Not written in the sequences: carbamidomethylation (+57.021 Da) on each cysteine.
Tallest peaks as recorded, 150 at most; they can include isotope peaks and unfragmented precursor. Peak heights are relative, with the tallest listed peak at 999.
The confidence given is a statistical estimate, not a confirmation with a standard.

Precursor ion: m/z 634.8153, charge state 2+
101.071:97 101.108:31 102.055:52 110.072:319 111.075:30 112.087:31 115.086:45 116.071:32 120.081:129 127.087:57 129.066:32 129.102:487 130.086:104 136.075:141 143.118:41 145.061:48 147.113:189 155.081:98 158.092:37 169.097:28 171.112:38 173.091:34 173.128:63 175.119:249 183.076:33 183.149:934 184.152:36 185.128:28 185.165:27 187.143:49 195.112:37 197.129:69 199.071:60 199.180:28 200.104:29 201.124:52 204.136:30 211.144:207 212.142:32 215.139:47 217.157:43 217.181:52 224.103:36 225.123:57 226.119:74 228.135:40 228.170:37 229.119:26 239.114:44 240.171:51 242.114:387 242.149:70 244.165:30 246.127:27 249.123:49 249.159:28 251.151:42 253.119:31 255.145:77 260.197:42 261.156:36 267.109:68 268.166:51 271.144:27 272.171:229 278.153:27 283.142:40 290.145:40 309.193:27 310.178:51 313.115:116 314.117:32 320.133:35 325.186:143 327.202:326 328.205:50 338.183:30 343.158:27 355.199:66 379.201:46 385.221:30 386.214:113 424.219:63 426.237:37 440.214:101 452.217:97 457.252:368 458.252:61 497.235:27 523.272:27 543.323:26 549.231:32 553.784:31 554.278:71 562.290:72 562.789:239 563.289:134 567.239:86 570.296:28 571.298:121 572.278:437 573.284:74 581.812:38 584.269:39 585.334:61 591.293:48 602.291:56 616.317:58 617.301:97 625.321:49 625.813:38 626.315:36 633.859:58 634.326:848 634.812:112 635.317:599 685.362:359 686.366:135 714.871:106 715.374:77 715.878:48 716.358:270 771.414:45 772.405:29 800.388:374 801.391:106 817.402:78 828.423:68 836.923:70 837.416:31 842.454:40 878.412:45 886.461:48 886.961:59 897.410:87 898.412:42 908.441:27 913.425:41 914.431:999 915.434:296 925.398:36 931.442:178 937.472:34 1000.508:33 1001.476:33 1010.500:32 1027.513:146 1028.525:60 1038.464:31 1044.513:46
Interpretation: SGPINDIDANPR (99%)
Modified residues: none; Calculated monoisotopic mass: 1267.6157 Da; Error: +0.3 ppm; Explained intensity: 51%; From protein: Caspase-7 (Casp7, P97864); Protein's organism: Mus musculus; Specificity: one end was not made by the enzyme; Order not fixed by the main ion series: none
Explained peaks: 175.119 (y1) | 272.171 (y2) | 386.214 (y3) | 457.252 (y4) | 572.278 (y5) | 685.362 (y6) | 800.388 (y7) | 914.431 (y8) | 1027.513 (y9) | 562.789 (y10^2) | 591.293 (y11^2) | 145.061 (b2) | 242.114 (b3) | 355.199 (b4) | 584.269 (b6) | 158.092 (y1-NH3) | 255.145 (y2-NH3) | 897.410 (y8-NH3) | 1010.500 (y9-NH3) | 553.784 (y10-H2O^2) | 224.103 (b3-H2O) | 452.217 (b5-NH3) | 567.239 (b6-NH3) | 327.202 (a4) | 625.813 (parent-H2O^2) | 634.812 (parent^2) | 127.087 (internal-GP-CO) | 155.081 (internal-GP) | 183.149 (internal-PI-CO) | 201.124 (internal-DI-CO) | 211.144 (internal-PI) | 228.135 (internal-IN) | 229.119 (internal-DI) | 268.166 (internal-GPI) | 283.142 (internal-ANP) | 325.186 (internal-PIN) | 343.158 (internal-IND) | 440.214 (internal-PIND) | 112.087 (imm. R-NH3) | 184.152 (internal-PI-CO 13C) | 328.205 (a4 13C) | 458.252 (y4 13C) | 563.289 (y10^2 13C) | 573.284 (y5 13C) | 626.315 (parent-H2O^2 13C) | 686.366 (y6 13C) | 801.391 (y7 13C) | 898.412 (y8-NH3 13C) | 915.434 (y8 13C) | 1028.525 (y9 13C)

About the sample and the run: The analysed material came from Mus musculus. Sample conditions: strain: C57BL/6; material: jejunum enterocytes. Digestion protease: trypsin. Ion dissociation was performed by HCD.